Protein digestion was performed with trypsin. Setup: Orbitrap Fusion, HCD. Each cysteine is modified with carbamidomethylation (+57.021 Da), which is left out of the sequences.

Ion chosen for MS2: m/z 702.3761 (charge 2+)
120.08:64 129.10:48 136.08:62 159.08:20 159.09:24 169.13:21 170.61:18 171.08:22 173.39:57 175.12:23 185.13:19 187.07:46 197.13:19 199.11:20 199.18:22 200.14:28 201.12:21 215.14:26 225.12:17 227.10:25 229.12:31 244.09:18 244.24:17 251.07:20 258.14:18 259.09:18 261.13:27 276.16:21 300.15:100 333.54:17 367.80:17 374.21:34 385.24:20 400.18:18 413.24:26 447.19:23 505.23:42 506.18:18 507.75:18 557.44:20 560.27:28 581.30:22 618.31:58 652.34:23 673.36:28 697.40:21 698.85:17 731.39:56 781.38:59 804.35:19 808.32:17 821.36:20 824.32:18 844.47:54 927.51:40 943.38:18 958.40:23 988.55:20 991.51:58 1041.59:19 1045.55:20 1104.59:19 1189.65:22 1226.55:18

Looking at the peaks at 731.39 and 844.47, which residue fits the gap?
A gap of 113.08 fits leucine or isoleucine (L/I), residue mass 113.08.

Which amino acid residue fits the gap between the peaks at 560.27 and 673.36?
It works out to 113.09, which fits leucine or isoleucine (L/I) (residue mass 113.08).

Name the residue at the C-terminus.
K = lysine.

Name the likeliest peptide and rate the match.
ADIIM(+15.99)ILINDEK
Reliability: near certain, 99%

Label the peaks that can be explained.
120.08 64 unassigned
129.10 48 y(1)-18
136.08 62 unassigned
159.08 20 a(2)
159.09 24 unassigned
169.13 21 unassigned
170.61 18 unassigned
171.08 22 unassigned
173.39 57 unassigned
175.12 23 unassigned
185.13 19 unassigned
187.07 46 b(2)
197.13 19 unassigned
199.11 20 unassigned
199.18 22 unassigned
200.14 28 unassigned
201.12 21 unassigned
215.14 26 unassigned
225.12 17 unassigned
227.10 25 unassigned
229.12 31 unassigned
244.09 18 unassigned
244.24 17 unassigned
251.07 20 unassigned
258.14 18 y(2)-18
259.09 18 unassigned
261.13 27 unassigned
276.16 21 y(2)
300.15 100 b(3)
333.54 17 unassigned
367.80 17 unassigned
374.21 34 int(IIM(+15.99))
385.24 20 a(4)
400.18 18 unassigned
413.24 26 b(4)
447.19 23 unassigned
505.23 42 y(4)
506.18 18 unassigned
507.75 18 unassigned
557.44 20 unassigned
560.27 28 b(5)
581.30 22 unassigned
618.31 58 y(5)
652.34 23 unassigned
673.36 28 b(6)
697.40 21 unassigned
698.85 17 unassigned
731.39 56 y(6)
781.38 59 unassigned
804.35 19 unassigned
808.32 17 unassigned
821.36 20 unassigned
824.32 18 unassigned
844.47 54 y(7)
927.51 40 y(8)-64
943.38 18 unassigned
958.40 23 unassigned
988.55 20 unassigned
991.51 58 y(8)
1041.59 19 unassigned
1045.55 20 unassigned
1104.59 19 y(9)
1189.65 22 unassigned
1226.55 18 unassigned

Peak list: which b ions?
b2, b3, b4, b5 and b6.

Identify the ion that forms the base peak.
Peak at m/z 300.15, assigned b(3): the first 3 residues (ADI), charge 1+.

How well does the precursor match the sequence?
The m/z calculates to 702.3762, so the error is -0.1 ppm.

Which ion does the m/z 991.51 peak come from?
The identity of the m/z 991.51 peak is y(8): the last 8 residues (MILINDEK), charge 1+.